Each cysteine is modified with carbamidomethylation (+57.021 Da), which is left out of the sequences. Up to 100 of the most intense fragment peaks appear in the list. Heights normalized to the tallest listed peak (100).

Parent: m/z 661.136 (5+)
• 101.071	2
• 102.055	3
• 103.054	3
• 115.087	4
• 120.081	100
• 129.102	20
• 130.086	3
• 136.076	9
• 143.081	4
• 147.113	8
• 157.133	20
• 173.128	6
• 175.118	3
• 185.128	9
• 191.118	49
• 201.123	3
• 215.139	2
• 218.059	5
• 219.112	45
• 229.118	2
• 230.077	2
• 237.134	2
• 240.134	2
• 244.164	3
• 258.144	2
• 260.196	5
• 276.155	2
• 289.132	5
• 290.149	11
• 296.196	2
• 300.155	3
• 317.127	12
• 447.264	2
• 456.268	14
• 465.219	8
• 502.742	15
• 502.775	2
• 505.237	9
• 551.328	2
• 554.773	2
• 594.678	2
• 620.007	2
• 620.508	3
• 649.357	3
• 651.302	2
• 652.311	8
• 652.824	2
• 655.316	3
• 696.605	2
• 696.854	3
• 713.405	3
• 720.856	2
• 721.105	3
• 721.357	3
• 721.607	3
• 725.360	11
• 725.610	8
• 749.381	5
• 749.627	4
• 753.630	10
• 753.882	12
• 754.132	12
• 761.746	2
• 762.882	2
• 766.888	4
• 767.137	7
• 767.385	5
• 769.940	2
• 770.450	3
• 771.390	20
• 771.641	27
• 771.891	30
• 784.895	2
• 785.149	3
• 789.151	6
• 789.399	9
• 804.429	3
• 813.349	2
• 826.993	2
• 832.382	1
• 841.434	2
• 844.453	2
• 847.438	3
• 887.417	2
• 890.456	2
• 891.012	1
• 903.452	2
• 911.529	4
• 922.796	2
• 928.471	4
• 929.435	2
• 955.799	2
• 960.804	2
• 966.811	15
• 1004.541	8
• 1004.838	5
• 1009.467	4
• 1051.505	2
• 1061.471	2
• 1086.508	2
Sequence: FAALDNEEEDKEEEIIKEKEPPKQGKEK isolated at M+1 (90%)
Modifications: none
Chemical formula: C143H230N36O53
Monoisotopic mass: 3299.6409 Da
Backbone bonds with an ion: 15 of 27
Source protein: ATP-binding cassette sub-family F member 1 (ABCF1, Q8NE71)
Location: 193-220
Species: Homo sapiens
Measured neutral mass: 3300.644 Da (M+1 peak)
Order not fixed by the main ion series: F1-A2, E9-E13, E18-E20, P21-K26
Interpreted peaks:
101.071 → immonium Q
102.055 → immonium E
120.081 → immonium F
129.102 → y(1)-H2O
130.086 → y(1)-NH3
147.113 → y(1)
191.118 → a(2)
219.112 → b(2)
258.144 → y(2)-H2O
276.155 → y(2)
290.149 → b(3)
300.155 → internal ALD
447.264 → y(8)-H2O++
456.268 → y(8)++
551.328 → y(14)+++
649.357 → y(11)++
713.405 → y(12)++
769.940 → y(13)++
804.429 → y(20)+++
847.438 → y(21)+++
890.456 → y(22)+++
891.012 → y(15)++
911.529 → y(8)
928.471 → y(23)+++
966.811 → y(24)+++

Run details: Taxon: Homo sapiens. The sample: method: strong cation exchange fractionation; extract: strong cation exchange peptide fraction; fraction: SCX fraction 5. Protease: trypsin. Fragmentation used: HCD.